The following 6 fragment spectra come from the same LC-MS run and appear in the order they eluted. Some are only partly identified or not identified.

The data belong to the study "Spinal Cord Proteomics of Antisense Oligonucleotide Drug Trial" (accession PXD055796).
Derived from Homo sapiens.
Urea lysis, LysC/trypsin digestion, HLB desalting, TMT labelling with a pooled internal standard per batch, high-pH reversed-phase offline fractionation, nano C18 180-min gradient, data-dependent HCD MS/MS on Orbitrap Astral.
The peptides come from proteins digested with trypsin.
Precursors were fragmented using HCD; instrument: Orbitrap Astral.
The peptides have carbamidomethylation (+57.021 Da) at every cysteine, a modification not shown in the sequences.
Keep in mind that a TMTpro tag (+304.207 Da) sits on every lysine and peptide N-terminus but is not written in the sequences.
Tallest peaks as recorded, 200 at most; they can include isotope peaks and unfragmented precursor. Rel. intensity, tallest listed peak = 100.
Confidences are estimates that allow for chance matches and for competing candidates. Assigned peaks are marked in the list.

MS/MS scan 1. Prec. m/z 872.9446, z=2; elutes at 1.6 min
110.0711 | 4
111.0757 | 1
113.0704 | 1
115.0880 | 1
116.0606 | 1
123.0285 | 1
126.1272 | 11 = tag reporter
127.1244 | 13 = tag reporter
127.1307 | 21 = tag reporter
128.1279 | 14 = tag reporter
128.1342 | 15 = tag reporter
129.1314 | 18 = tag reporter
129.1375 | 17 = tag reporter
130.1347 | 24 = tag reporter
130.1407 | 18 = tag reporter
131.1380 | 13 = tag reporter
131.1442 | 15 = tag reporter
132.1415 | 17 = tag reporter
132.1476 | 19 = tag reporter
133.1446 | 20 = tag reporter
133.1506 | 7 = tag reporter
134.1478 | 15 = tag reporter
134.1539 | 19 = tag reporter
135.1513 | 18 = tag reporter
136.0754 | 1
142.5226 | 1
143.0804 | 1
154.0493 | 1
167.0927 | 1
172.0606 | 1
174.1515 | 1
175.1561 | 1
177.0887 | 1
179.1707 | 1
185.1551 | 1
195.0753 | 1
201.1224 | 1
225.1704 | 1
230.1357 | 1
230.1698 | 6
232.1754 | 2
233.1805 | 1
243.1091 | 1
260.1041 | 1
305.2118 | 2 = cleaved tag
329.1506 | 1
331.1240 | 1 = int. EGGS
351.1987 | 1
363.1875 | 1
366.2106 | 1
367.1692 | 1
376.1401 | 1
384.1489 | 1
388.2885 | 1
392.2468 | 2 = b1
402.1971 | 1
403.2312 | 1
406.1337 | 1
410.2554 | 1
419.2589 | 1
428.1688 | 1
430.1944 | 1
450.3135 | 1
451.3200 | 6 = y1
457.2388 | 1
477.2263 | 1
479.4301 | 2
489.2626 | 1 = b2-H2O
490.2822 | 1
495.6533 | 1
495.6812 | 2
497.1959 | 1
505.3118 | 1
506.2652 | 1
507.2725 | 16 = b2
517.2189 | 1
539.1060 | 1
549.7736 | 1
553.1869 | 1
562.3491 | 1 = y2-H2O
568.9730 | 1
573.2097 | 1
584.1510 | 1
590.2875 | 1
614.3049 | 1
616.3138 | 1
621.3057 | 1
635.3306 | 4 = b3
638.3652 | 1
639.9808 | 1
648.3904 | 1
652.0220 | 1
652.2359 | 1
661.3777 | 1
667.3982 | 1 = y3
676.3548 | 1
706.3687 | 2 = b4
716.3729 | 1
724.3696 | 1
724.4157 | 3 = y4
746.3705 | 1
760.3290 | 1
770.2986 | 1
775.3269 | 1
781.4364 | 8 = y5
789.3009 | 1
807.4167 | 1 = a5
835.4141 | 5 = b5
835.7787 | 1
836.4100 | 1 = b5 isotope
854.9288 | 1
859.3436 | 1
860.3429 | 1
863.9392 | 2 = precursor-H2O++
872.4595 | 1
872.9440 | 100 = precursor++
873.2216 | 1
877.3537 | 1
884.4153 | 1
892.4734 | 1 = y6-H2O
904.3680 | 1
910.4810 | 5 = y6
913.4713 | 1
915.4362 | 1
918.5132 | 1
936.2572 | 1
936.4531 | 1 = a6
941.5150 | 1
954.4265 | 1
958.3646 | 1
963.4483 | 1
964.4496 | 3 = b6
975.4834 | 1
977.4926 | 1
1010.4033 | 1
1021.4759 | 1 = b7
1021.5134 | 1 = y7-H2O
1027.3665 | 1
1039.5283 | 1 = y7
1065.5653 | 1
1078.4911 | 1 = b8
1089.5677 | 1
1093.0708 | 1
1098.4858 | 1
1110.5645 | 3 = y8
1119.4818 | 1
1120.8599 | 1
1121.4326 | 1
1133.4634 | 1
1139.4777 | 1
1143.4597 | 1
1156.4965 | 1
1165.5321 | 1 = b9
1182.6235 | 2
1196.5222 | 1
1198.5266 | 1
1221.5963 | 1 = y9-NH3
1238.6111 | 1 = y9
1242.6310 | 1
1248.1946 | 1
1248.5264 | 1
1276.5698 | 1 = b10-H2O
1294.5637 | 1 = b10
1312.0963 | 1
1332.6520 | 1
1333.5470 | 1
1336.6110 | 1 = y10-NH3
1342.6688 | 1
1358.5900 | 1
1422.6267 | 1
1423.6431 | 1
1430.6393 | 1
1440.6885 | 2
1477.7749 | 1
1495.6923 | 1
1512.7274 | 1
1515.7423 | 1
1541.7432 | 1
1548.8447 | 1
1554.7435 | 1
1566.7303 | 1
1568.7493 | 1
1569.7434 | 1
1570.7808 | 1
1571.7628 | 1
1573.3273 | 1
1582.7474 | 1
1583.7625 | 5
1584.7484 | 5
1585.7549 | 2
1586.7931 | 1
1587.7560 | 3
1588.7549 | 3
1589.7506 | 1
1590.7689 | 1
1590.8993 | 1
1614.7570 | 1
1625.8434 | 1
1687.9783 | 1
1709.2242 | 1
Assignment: SDQAEEGGSEK
Confidence: secure
Modifications: only the fixed ones
Source protein: Neurofilament medium polypeptide (NEFM, P07197)
Organism: Homo sapiens
Measured neutral mass: 1743.875 Da

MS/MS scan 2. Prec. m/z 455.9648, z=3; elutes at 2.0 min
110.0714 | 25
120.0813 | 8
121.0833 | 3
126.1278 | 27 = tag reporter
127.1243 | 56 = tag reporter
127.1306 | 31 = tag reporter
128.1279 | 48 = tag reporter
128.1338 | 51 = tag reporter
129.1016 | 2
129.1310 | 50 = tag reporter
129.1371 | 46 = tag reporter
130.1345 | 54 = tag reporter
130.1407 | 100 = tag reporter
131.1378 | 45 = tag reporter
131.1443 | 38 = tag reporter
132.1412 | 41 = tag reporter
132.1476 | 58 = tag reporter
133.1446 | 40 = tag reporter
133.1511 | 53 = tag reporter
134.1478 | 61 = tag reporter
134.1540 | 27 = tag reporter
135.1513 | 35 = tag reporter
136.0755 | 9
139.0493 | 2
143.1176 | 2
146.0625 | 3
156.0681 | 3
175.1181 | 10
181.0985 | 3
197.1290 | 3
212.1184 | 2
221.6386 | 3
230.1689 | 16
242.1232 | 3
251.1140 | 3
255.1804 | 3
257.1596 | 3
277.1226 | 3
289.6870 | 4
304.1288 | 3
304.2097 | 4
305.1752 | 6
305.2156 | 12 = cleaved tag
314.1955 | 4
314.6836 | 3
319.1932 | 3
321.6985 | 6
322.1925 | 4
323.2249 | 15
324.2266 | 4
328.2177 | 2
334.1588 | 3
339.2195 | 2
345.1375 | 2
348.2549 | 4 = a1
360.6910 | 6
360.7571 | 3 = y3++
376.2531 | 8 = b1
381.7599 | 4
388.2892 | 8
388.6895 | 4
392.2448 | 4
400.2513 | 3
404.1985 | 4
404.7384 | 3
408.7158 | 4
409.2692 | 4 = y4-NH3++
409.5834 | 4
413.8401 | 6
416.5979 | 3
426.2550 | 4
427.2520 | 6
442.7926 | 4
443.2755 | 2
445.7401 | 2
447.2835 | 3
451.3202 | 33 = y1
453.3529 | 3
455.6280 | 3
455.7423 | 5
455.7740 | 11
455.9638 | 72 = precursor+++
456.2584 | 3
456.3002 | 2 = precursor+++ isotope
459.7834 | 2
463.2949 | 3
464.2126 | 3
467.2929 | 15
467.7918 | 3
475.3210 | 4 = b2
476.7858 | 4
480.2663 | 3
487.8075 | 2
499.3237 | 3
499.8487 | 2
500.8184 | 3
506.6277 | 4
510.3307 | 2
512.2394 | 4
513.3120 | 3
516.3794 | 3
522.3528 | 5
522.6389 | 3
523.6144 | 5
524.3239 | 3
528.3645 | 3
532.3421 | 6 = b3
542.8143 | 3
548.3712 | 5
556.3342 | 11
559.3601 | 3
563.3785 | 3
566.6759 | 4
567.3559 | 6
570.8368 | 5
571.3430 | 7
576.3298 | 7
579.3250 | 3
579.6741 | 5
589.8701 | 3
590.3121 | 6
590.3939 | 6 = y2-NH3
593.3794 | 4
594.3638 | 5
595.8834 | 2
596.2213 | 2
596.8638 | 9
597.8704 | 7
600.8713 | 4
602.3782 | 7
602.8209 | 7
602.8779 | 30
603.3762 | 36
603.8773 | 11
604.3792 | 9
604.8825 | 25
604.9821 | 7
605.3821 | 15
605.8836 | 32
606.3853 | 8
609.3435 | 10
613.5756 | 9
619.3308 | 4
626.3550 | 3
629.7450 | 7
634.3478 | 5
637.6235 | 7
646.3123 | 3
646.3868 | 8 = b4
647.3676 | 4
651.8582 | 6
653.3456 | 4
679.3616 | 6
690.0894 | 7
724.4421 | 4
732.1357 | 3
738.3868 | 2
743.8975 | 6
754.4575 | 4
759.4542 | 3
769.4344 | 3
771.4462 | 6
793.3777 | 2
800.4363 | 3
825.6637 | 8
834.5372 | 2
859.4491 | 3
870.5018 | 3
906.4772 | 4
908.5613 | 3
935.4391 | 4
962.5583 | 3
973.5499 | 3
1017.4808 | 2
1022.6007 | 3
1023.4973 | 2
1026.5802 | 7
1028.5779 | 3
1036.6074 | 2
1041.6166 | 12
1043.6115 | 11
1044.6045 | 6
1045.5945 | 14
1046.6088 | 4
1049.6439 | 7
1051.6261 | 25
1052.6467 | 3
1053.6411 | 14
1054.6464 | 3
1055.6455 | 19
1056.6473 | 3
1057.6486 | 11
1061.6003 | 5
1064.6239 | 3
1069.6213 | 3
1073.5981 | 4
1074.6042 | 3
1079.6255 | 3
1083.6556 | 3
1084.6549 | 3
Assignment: AVGNLRK
Confidence: probable
Modifications: only the fixed ones
Source protein: Serotransferrin (TF, P02787)
Organism: Homo sapiens
Measured neutral mass: 1364.873 Da

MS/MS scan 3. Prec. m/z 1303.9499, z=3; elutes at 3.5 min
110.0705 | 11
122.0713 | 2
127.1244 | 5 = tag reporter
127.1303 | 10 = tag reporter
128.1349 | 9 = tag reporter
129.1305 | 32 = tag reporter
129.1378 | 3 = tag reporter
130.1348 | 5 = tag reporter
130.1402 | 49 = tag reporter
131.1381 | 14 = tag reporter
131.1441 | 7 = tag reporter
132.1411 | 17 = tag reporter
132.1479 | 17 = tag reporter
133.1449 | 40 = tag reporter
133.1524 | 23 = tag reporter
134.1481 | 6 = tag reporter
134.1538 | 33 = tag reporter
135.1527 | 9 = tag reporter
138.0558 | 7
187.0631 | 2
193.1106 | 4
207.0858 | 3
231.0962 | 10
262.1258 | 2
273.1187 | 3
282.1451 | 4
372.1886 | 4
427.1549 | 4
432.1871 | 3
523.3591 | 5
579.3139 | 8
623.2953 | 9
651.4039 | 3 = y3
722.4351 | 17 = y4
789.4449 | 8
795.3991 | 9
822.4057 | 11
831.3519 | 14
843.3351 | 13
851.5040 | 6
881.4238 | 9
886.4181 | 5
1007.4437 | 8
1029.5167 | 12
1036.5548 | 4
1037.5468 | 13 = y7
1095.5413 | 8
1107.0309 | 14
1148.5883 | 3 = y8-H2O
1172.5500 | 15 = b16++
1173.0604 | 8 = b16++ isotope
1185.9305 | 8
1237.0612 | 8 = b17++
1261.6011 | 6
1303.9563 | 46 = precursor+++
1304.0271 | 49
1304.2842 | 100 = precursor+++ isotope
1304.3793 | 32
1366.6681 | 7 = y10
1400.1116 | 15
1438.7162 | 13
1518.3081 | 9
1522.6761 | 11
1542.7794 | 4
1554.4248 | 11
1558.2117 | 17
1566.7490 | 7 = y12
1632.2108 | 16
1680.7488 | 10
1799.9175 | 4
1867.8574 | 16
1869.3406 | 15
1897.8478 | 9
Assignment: EGSSEKEEGEQEEGETEAEAEGEEAEAK
Confidence: uncertain
Measured neutral mass: 3908.828 Da

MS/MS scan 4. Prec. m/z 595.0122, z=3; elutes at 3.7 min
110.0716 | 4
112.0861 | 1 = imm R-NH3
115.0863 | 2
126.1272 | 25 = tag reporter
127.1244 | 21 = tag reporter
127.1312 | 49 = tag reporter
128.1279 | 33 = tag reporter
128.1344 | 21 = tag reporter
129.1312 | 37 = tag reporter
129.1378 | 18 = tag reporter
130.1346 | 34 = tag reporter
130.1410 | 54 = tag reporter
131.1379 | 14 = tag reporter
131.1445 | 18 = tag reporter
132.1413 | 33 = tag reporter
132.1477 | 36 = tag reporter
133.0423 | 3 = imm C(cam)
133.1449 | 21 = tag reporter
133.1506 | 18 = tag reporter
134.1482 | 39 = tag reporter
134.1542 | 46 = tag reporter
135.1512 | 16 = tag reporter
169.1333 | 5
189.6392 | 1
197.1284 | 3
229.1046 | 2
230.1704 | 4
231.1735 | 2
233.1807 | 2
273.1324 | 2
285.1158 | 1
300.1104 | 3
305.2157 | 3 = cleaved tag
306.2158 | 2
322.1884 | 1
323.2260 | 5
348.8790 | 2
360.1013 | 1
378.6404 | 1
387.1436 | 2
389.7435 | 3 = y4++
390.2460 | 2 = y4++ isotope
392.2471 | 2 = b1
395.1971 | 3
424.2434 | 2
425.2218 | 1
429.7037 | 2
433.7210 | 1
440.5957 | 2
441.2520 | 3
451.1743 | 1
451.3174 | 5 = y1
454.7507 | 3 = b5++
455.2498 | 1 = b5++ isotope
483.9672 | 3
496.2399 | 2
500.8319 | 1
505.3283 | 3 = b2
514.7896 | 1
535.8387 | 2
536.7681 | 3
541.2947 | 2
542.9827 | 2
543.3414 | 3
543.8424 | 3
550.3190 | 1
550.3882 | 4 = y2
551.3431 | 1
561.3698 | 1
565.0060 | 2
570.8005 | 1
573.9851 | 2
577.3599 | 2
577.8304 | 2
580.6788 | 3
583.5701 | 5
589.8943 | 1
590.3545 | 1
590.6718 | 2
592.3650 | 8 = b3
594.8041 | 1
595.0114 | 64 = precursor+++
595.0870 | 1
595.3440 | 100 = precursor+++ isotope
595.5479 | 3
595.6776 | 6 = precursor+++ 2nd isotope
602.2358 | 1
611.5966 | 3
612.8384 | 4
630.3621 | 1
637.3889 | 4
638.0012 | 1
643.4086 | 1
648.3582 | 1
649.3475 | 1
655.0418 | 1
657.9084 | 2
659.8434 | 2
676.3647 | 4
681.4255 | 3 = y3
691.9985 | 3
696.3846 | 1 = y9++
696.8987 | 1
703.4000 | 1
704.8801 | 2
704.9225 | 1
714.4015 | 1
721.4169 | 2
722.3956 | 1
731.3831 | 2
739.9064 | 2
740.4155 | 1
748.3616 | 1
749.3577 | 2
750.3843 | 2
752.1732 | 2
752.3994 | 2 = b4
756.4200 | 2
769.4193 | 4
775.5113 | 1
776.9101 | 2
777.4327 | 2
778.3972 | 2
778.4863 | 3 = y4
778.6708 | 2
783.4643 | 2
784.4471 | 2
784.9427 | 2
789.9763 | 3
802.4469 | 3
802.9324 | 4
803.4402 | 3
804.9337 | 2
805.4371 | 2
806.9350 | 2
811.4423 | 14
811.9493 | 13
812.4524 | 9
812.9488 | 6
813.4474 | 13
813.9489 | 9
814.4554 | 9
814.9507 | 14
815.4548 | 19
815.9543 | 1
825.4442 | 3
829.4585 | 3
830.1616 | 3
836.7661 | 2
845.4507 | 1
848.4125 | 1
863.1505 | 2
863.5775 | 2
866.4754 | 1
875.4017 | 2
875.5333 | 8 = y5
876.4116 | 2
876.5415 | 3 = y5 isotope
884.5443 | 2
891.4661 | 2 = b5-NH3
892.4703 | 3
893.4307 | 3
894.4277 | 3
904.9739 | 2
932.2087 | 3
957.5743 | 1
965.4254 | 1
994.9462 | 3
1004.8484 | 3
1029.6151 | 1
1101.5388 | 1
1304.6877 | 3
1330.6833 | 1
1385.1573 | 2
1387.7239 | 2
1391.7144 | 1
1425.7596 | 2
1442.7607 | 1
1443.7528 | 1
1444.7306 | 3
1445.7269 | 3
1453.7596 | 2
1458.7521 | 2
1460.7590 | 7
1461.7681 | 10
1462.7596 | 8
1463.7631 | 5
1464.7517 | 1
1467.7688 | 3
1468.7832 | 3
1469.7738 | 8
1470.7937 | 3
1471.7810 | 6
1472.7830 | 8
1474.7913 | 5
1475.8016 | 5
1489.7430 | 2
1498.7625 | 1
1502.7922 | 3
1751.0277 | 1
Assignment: SLSCRPPMVK
Confidence: probable
Modifications: only the fixed ones
Source protein: von Willebrand factor (VWF, P04275)
Organism: Homo sapiens
Measured neutral mass: 1782.015 Da

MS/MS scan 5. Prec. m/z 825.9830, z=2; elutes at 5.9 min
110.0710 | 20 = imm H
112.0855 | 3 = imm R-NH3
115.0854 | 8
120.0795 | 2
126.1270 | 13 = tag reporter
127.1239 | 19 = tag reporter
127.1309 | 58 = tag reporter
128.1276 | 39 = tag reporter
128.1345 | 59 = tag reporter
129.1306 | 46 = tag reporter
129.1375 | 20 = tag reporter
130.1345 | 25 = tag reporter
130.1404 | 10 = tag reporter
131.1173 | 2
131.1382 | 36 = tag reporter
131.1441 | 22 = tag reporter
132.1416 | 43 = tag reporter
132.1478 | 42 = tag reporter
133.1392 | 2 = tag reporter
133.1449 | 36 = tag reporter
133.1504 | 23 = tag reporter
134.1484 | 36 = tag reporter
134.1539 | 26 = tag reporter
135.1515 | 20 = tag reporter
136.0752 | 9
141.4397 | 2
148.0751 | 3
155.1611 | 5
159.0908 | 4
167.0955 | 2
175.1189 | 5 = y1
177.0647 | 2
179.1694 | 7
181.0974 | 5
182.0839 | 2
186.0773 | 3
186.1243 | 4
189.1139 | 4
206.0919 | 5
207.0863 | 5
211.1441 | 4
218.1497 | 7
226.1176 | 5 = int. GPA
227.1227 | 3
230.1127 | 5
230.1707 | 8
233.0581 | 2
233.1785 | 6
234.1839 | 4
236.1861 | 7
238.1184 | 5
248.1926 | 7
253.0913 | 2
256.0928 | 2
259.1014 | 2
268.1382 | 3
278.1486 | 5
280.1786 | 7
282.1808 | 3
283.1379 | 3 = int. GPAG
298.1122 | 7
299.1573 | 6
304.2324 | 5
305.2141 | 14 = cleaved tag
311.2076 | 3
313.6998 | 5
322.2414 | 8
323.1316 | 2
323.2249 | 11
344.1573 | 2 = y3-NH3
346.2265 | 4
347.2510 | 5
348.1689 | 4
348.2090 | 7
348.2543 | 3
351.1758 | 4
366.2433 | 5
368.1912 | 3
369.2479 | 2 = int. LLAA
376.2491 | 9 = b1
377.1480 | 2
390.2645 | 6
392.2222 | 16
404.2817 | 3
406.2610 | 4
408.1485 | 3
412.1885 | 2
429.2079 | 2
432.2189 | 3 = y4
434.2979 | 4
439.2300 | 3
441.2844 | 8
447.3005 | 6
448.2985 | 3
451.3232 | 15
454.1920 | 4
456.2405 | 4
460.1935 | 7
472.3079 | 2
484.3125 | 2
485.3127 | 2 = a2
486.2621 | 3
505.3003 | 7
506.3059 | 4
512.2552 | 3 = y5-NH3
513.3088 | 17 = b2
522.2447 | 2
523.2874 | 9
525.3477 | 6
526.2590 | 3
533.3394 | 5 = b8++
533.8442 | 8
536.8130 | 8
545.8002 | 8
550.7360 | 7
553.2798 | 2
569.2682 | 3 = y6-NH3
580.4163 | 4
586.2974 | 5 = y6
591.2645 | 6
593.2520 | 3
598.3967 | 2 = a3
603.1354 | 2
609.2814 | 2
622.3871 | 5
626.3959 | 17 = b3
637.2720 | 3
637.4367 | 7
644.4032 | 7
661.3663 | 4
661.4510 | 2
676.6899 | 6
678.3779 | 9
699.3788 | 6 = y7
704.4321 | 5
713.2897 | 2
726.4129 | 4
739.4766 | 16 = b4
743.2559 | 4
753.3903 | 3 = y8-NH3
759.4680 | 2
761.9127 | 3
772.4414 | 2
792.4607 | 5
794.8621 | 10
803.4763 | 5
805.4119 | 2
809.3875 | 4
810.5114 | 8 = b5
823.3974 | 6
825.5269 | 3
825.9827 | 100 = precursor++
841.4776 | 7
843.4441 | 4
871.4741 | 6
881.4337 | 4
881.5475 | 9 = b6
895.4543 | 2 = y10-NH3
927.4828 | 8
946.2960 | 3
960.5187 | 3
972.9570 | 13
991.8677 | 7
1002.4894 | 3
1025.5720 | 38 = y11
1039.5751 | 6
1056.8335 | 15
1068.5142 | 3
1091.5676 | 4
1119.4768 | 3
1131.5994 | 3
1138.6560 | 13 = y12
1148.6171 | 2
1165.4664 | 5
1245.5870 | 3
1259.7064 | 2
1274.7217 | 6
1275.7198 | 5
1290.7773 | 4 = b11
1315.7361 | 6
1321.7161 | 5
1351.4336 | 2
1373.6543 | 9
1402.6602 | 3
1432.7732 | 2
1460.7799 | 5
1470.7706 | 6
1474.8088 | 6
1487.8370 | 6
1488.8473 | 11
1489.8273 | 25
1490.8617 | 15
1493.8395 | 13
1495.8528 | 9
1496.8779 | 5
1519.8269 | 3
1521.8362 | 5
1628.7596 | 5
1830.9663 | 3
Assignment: AHLLAAALGPAGER
Confidence: secure
Modifications: only the fixed ones
Source protein: Kelch repeat and BTB domain-containing protein 11 (KBTBD11, O94819)
Organism: Homo sapiens
Measured neutral mass: 1649.951 Da

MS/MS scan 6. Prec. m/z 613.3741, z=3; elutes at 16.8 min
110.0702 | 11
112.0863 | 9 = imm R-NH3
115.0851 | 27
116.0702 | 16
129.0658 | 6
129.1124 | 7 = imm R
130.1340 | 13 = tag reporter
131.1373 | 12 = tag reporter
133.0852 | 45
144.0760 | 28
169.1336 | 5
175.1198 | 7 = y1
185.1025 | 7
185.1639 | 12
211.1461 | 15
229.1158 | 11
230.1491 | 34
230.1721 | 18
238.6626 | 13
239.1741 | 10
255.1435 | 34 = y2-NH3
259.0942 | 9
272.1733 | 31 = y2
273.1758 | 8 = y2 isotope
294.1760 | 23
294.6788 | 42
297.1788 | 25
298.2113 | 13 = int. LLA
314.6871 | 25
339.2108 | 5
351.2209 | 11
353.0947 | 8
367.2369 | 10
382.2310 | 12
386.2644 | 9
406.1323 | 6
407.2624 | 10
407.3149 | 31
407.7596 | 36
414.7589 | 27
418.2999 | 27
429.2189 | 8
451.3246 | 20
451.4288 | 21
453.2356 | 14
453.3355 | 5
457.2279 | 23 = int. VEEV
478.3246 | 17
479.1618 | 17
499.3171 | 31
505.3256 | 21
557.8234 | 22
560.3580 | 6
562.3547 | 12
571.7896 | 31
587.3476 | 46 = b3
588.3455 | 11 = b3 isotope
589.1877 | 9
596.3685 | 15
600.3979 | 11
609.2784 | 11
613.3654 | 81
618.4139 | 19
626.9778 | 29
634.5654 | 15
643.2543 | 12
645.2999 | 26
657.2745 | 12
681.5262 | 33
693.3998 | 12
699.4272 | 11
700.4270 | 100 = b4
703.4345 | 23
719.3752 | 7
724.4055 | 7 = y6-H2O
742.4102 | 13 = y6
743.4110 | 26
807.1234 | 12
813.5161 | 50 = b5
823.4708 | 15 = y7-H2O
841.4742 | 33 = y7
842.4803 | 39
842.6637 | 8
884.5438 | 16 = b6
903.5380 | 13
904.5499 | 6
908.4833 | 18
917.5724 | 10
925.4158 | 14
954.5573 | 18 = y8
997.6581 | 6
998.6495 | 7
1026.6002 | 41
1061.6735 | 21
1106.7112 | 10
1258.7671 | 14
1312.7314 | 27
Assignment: GPQLLALVEEVLPR
Confidence: secure
Modifications: only the fixed ones
Source protein: Podocalyxin-like protein 2 (PODXL2, Q9NZ53)
Organism: Homo sapiens
Measured neutral mass: 1837.100 Da